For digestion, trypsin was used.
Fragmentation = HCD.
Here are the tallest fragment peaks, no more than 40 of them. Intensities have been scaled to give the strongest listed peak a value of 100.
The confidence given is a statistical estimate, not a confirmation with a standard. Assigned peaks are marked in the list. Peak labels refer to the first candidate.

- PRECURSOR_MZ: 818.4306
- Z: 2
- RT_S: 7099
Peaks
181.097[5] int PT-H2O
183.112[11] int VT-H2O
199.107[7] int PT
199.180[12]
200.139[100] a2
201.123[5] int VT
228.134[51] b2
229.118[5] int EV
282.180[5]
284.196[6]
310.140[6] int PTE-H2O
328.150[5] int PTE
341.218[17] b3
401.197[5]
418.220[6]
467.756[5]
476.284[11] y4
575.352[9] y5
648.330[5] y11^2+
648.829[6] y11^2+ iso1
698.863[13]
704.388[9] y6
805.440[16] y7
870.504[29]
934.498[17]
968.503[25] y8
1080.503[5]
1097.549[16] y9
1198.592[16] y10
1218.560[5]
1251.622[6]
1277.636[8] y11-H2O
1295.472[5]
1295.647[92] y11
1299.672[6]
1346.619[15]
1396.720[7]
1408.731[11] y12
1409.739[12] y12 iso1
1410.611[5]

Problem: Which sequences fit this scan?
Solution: NILPTEYTEVTVTR [almost certain, 99%]

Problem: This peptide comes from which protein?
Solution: Chromosome partition protein Smc (smc, Q8KBS6), residues 89 to 102.

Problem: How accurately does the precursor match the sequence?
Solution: Theoretical m/z 818.4331; mass error -3.0 ppm.

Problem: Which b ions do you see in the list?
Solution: b2 and b3.

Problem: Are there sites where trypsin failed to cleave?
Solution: None present.